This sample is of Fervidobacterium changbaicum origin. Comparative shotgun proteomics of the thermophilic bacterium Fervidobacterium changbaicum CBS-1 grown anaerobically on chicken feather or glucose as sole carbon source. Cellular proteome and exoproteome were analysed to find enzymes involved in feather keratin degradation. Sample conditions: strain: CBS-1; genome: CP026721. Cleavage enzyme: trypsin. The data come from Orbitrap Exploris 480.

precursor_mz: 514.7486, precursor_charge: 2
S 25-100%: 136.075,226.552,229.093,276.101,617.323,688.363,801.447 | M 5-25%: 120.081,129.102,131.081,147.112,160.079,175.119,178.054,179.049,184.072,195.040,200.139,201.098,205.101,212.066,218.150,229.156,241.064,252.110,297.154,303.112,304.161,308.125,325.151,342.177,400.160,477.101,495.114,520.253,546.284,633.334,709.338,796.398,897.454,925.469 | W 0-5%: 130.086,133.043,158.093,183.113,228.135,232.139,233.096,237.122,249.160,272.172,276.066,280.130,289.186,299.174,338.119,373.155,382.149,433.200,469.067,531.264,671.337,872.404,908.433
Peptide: MTYIC[Carbamidomethyl]AAAK
Confidence in the match: 0.90
Mods: carbamidomethylation on C5
Formula: C44H73N11O13S2
Calculated mass: 1027.4831 Da
Mass error: -0.4 ppm
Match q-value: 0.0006
From protein: Peptidase M55 (CBS1_07985, A0ABX5QTF9)
Protein positions: 268-276
Organism: Fervidobacterium changbaicum
Order taken from the database: C5-A6
Explained peaks:
147.11: y1 +K
218.15: y2 +A
289.19: y3 +A
520.25: y5 +C[Carbamidomethyl]A
633.33: y6 +I
796.40: y7 +Y
897.45: y8 +T
233.10: b2 +MT
129.10: y1-H2O
130.09: y1-NH3
200.14: y2-H2O
205.10: a2
133.04: C(cam) immonium
136.08: Y immonium